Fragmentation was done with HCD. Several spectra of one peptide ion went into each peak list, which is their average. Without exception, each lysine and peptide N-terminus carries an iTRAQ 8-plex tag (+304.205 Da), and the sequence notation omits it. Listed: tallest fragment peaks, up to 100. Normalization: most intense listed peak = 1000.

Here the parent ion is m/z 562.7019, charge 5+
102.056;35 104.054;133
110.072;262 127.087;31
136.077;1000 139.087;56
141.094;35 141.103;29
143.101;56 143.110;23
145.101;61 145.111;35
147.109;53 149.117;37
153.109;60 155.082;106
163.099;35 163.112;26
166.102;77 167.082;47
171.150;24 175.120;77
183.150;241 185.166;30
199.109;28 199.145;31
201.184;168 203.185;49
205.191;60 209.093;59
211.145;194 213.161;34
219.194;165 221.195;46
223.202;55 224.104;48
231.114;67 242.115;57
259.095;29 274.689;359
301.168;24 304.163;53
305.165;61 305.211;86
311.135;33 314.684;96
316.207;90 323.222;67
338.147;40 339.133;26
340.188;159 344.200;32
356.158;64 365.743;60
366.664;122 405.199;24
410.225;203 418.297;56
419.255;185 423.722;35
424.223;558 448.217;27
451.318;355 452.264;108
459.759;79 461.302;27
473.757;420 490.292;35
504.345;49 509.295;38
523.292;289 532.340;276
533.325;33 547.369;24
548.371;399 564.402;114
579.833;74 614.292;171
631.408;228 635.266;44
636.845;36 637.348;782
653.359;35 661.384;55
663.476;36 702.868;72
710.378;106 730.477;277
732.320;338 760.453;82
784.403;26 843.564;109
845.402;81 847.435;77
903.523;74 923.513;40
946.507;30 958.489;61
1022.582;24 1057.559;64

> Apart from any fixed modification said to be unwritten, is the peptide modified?
The answer is no.

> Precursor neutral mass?
A neutral mass of 2808.473 Da follows from (m/z − 1.00728) × 5.

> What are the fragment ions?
[(451.32, "y1 +K"), (548.37, "y2 +P"), (274.69, "y2++"), (903.52, "y6"), (452.26, "y6++"), (490.29, "b2 +GQ"), (653.36, "b3 +Y"), (710.38, "b4 +G"), (847.44, "b5 +H"), (424.22, "b5++"), (946.51, "b6 +V"), (473.76, "b6++"), (523.29, "b7++ +V"), (579.83, "b8++ +I"), (637.35, "b9++ +D"), (702.87, "b10++ +M"), (784.40, "b11++ +Y"), (127.09, "int PG-CO"), (155.08, "int PG"), (171.15, "int VV-CO"), (183.15, "int PL-CO"), (185.17, "int VI-CO"), (199.15, "int VV"), (211.15, "int PL"), (213.16, "int VI"), (224.10, "int PGS-H2O"), (242.12, "int PGS"), (340.19, "int PLE"), (356.16, "int PGSN"), (102.06, "imm. E"), (104.05, "imm. M"), (110.07, "imm. H"), (136.08, "imm. Y"), (305.21, "tag ion")]

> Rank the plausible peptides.
GQYGHVVIDMYPLEPGSNPK, 99%

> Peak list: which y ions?
y1, y2 and y6.

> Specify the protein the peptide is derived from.
Elongation factor G (fusA, P0A6M8), residues 513 to 532.

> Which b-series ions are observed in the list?
b2, b3, b4, b5, b6, b7, b8, b9, b10 and b11.

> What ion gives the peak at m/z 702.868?
That peak, m/z 702.868, is b10++: the first 10 residues (GQYGHVVIDM), charge 2+.